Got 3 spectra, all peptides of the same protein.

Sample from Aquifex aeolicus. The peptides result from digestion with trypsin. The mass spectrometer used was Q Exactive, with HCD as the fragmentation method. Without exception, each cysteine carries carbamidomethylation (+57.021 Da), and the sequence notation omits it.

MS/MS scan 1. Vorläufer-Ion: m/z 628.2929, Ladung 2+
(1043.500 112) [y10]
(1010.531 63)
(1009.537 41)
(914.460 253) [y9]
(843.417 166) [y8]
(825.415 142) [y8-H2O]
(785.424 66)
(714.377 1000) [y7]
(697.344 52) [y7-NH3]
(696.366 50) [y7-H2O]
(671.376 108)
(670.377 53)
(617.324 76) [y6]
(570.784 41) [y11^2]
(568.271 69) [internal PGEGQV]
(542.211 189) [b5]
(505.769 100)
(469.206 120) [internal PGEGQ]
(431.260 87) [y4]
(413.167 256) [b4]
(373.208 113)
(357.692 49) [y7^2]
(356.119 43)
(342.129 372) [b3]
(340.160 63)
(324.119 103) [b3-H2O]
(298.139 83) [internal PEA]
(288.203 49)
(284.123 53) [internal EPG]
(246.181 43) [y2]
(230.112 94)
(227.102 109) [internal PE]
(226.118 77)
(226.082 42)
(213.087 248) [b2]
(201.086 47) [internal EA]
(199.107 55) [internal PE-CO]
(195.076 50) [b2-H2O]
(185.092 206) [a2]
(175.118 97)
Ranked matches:
1. DPEAEPGEGQVK	high, 99%

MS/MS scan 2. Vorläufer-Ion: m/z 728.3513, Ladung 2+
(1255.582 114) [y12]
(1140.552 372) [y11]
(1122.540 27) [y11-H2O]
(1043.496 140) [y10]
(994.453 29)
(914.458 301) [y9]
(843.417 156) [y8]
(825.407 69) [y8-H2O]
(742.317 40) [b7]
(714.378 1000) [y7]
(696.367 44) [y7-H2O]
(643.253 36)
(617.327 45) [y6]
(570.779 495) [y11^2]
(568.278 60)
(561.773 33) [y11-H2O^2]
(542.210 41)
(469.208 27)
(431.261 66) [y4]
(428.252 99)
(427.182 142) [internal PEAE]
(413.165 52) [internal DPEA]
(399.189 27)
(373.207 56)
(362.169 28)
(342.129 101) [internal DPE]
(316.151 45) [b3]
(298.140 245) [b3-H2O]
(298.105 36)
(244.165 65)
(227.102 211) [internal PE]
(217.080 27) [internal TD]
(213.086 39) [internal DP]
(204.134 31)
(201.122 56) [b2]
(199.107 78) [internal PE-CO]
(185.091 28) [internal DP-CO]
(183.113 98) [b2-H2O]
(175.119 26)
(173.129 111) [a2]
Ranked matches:
1. VTDPEAEPGEGQVK	high, 99%

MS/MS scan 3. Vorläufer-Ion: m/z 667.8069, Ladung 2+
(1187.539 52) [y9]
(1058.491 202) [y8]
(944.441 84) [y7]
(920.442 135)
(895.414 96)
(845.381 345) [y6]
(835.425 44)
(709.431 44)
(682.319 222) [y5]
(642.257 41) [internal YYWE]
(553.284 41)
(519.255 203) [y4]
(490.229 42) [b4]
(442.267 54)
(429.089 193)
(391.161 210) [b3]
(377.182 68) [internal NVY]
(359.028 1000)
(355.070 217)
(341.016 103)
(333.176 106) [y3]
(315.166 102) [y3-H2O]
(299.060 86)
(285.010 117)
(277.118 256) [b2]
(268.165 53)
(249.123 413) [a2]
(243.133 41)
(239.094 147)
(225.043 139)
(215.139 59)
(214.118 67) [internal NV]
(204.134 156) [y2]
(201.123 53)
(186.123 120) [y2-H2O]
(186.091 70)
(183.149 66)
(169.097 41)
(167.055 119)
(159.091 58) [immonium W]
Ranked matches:
1. FENVYYWEGK	high, 99%

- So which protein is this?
  Isocitrate dehydrogenase [NADP] (icd, O67480).

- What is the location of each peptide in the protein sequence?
  FENVYYWEGK (6-15), VTDPEAEPGEGQVK (268-281), DPEAEPGEGQVK (270-281).

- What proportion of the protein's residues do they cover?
  They cover 24 of 426 residues (6%).